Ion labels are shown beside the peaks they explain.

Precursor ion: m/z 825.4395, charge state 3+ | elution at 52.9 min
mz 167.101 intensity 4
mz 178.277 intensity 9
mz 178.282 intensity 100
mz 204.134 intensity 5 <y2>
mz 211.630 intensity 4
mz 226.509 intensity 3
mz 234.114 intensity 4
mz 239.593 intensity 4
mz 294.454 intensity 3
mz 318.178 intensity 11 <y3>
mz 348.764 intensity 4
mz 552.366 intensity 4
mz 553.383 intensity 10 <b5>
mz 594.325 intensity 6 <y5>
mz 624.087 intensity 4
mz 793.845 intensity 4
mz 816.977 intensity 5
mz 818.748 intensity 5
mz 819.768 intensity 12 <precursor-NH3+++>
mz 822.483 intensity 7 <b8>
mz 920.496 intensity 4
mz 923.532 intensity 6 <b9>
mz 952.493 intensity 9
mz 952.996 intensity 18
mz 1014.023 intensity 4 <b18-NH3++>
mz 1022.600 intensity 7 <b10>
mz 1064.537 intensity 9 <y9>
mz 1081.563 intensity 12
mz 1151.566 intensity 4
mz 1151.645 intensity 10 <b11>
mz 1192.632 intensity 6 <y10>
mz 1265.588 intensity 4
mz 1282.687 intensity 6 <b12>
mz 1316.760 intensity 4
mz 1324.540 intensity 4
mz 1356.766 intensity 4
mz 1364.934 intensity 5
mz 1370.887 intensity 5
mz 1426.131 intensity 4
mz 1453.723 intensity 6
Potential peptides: {"RIIGLPGDTVEMKNDQLYINGK": "probable, 90%"}
PTMs: none; Mass error: -1.3 ppm; Explained intensity: 30%; Bonds covered: 10 of 21; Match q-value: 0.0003; Source protein: Signal peptidase I S (sipS, P28628); Residues: 84-105; Observed mass: 2473.297 Da; Order not shown by the fragments: R1-L5, P6-D8, N14-L17, Y18-I19, G21-K22

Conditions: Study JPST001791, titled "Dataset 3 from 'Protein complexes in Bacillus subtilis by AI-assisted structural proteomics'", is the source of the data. The sample analysed here came from Bacillus subtilis subsp. subtilis str. 168. Recorded for this sample: strain: 168; material: cells, soluble proteome; treatment: in-cell crosslinking with DSSO; extract: crosslinked peptides enriched by cation exchange and size exclusion chromatography. Enzyme: trypsin. The mass spectrometer was Orbitrap Fusion Lumos.